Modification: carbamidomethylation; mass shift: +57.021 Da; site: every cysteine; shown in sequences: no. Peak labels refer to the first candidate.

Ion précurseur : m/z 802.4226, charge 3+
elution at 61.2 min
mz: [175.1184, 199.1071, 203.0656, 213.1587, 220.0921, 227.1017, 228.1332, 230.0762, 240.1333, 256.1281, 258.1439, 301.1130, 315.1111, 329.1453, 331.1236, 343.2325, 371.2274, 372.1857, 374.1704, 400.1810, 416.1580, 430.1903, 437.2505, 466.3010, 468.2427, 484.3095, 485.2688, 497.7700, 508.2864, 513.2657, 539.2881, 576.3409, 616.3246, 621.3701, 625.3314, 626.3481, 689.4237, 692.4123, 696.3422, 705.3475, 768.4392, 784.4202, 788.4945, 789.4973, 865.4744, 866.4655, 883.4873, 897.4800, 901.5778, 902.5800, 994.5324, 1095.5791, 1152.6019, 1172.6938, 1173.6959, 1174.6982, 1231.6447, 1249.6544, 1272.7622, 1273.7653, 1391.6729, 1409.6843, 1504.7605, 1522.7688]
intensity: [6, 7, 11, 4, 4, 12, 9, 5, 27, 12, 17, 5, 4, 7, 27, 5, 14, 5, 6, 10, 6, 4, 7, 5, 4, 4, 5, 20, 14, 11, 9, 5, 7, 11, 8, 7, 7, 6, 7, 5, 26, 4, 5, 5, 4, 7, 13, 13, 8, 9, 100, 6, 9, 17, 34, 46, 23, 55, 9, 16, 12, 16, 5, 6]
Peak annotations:
175.1184,y(1)
437.2505,y(3)
508.2864,y(4)
621.3701,y(5)
768.4392,y(6)
897.4800,y(7)
994.5324,y(8)
497.7700,y(8)^2
1095.5791,y(9)
1152.6019,y(10)
1249.6544,y(11)
625.3314,y(11)^2
1409.6843,y(12)
705.3475,y(12)^2
1522.7688,y(13)
258.1439,b(3)
371.2274,b(4)
484.3095,b(5)
784.4202,b(8)
883.4873,b(9)
539.2881,y(9)-18^2
1231.6447,y(11)-18
616.3246,y(11)-18^2
1391.6729,y(12)-18
696.3422,y(12)-18^2
1504.7605,y(13)-18
240.1333,b(3)-18
466.3010,b(5)-18
865.4744,b(9)-18
866.4655,b(9)-17
343.2325,a(4)
199.1071,int(TP)
213.1587,int(VL)
227.1017,int(PE)
230.0762,int(DN)
256.1281,int(PGT)
301.1130,int(ADN)
315.1111,int(CPG)
329.1453,int(DNV)
374.1704,int(PEF)
400.1810,int(ADNV)
416.1580,int(CPGT)
Peptide: GTVLLADNVICPGTPEFLAYVR (very high, 99%)
Chemical formula: C109H173N27O32S
Calculated mass: 2404.2461 Da
Matched intensity: 68%
Observed mass: 2404.246 Da

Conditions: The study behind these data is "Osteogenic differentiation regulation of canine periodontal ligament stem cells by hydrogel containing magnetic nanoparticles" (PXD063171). Material from Canis lupus lupus was analysed. Experimental condition: material: periodontal ligament stem cells. The digestion used trypsin. The spectra were recorded on Q Exactive.